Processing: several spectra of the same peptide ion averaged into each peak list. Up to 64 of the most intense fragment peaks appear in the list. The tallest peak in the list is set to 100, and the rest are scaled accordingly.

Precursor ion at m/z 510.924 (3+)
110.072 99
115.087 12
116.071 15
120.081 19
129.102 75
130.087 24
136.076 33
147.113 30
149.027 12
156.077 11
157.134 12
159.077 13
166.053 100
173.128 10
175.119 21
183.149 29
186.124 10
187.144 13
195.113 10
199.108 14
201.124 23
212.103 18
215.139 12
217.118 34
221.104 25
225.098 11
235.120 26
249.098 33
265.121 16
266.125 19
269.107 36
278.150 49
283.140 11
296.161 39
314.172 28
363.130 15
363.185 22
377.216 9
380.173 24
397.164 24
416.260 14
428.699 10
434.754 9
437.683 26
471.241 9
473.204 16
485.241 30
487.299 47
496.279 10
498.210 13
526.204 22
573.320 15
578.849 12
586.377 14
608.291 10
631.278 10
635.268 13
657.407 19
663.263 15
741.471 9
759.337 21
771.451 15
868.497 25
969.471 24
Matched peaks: 175.119 -> y1 | 416.260 -> y4 | 487.299 -> y5 | 657.407 -> y7 | 771.451 -> y8 | 868.497 -> y9 | 434.754 -> y9^2 | 249.098 -> b2 | 526.204 -> b4 | 663.263 -> b5 | 437.683 -> b7^2 | 473.204 -> b8^2 | 221.104 -> a2 | 498.210 -> a4 | 635.268 -> a5 | 283.140 -> int(PNA) | 110.072 -> imm(H) | 136.076 -> imm(Y)
Matches:
1. E(pyro)HNYHPNAVAAGLR [0.99]
Chemical formula: C67H99N23O19; Bonds covered: 9 of 13; Protein: Catabolite repressor/activator (cra, P0ACP1)

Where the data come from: Origin (species): Escherichia coli. The spectra were recorded with HCD fragmentation.